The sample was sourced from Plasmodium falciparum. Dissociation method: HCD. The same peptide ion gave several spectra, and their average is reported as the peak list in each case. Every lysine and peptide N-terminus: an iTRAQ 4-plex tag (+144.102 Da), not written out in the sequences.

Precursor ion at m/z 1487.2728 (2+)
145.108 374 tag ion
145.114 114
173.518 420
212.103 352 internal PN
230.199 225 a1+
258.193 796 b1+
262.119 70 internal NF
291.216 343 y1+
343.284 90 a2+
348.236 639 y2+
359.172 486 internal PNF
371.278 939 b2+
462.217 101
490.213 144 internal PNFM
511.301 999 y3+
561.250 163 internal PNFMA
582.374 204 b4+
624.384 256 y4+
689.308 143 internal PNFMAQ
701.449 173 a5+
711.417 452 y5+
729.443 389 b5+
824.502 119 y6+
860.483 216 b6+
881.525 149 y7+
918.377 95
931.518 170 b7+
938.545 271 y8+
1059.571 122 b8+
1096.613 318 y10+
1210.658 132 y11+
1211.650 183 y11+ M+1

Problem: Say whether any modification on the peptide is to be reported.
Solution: None.

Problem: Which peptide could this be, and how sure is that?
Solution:
1. IIPNFMAQGGDITNFNGTGGLSIYGK, probability 0.99

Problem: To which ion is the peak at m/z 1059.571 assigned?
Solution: For m/z 1059.571, the assignment is b8+: the first 8 residues (IIPNFMAQ), charge 1+.